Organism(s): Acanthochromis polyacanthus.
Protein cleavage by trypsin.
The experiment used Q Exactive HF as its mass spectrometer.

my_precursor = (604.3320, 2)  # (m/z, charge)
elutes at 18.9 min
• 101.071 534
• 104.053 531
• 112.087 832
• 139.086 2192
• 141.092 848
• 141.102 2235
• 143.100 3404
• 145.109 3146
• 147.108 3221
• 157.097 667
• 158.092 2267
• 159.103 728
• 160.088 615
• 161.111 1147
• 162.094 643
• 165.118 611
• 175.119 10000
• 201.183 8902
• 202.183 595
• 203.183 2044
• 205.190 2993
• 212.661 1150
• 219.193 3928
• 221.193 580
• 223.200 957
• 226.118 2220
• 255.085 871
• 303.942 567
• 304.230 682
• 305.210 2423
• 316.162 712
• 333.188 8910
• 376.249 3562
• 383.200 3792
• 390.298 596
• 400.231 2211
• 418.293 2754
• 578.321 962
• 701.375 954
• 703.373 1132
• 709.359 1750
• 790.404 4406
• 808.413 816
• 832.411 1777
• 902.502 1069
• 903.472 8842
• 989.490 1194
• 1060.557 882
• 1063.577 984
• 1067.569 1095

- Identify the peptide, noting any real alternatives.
  (itraq8)-AMAMVPQR (99%)

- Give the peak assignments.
  101.071  Imm-Q
104.053  Imm-M
112.087  Imm-R-NH3
158.092  y1-NH3
175.119  y1
305.210  intact tag
376.249  b1
383.200  y3-NH3
400.231  y3
578.321  b3
701.375  y6
709.359  b4
832.411  y7

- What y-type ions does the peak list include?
  y1, y3, y6 and y7.

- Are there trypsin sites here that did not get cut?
  No.

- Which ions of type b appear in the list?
  b1, b3 and b4.

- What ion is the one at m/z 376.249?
  The peak at m/z 376.249 is assigned to b1, which represents the first residue (A), charge 1+.